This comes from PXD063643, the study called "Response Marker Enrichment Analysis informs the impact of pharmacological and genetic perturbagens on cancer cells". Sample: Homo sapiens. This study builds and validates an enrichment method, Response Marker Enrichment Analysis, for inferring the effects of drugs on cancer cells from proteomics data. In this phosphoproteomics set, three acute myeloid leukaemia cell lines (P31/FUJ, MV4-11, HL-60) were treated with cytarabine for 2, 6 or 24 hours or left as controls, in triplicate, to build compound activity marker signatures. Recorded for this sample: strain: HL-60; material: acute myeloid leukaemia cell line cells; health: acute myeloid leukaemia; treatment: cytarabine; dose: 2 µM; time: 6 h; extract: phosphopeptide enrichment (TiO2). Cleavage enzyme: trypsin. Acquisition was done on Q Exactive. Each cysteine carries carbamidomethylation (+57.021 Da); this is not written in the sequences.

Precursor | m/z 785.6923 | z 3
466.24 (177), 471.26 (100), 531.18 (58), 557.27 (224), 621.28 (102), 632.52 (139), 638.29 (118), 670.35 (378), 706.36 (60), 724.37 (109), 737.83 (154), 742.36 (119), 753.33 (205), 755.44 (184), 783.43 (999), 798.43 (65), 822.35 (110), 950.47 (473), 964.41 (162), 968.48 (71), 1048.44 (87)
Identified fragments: 466.24 is y4+ | 557.27 is b5+ | 638.29 is y6+ | 670.35 is b6+ | 737.83 is y14-H3PO4++ | 753.33 is y7+ | 783.43 is b7+ | 964.41 is y9-H3PO4+
Call: VRADDLLPLGDQT[Phospho]QDGDFGSR
Match confidence: high, 85%
Other candidates: VRADDLLPLGDQTQDGDFGS[Phospho]R [very low, 5%]
The peaks do not settle the modification site.
Molecular formula: C95H152N29O39P; Share of listed intensity explained: 59%; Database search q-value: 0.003; Observed mass: 2354.055 Da; Specificity: one end was not made by the enzyme; Residues the ladder does not order: V1-D5, P8-Q14, G16-D17, F18-R21